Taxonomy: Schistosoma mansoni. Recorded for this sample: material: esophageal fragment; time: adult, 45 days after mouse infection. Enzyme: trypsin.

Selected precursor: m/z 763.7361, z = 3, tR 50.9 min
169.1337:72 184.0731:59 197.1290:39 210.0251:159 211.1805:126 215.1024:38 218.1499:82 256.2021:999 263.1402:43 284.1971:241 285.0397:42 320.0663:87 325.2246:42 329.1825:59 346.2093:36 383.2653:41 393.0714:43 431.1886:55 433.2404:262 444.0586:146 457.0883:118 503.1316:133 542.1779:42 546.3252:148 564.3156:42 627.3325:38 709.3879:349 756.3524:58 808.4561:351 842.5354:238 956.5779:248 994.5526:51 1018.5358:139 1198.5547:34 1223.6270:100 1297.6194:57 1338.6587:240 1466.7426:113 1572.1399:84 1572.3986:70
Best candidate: (cam)-LIVDEPVKDDNSVVYLSQAK
Confidence: 70%
Alternative assignments: nothing close
Peaks accounted for: y2 = 218.15, y3 = 346.21, y4 = 433.24, y5 = 546.33, y6 = 709.39, y7 = 808.46, y9 = 994.55, y11 = 1223.63, y12 = 1338.66, y13 = 1466.74, b2 = 284.20, b3 = 383.27, b5 = 627.33, y3-NH3 = 329.18, a2 = 256.20, internal PV-CO = 169.13, internal PV = 197.13, internal VD = 215.10, internal VY = 263.14, internal PVK = 325.22